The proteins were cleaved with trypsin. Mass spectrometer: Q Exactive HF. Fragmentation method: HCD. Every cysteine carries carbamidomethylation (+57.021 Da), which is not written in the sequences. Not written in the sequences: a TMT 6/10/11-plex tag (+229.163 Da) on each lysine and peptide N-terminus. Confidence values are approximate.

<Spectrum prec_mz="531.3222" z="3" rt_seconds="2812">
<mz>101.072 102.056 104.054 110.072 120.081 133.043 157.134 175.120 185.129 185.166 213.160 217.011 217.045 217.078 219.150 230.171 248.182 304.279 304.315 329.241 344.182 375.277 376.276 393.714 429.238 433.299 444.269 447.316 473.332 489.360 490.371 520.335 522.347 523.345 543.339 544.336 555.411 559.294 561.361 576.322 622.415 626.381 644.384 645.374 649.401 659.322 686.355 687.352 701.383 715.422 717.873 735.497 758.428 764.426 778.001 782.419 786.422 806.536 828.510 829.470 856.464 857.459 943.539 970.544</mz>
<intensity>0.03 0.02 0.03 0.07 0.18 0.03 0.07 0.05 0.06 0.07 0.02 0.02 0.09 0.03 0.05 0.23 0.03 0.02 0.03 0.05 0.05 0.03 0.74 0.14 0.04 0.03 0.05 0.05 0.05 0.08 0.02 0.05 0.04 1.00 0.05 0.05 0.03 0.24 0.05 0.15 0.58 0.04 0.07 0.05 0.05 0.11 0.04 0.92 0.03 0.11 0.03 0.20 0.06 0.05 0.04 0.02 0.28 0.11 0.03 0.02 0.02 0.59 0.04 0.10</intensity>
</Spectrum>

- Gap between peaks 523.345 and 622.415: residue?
  The gap equals 99.070 and corresponds to valine (V), which has a residue mass of 99.068.

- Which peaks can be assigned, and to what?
  - 376.276: y1
- 523.345: y2
- 622.415: y3
- 735.497: y4
- 806.536: y5
- 329.241: b1
- 444.269: b2
- 559.294: b3
- 687.352: b4
- 786.422: b5
- 857.459: b6
- 970.544: b7
- 758.428: a5
- 829.470: a6
- 157.134: internal AI-CO
- 185.129: internal AI
- 185.166: internal IV-CO
- 213.160: internal IV
- 101.072: Q immonium
- 120.081: F immonium
- 230.171: intact tag

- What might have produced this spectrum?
  VDDQVAIVFK
Confidence: confident

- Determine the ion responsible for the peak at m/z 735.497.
  m/z 735.497: y4, the last 4 residues (IVFK), charge 1+.

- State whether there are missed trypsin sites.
  No site was missed.

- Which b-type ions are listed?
  b1, b2, b3, b4, b5, b6 and b7.

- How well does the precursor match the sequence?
  The error is +3.8 ppm, given a calculated m/z of 531.3202.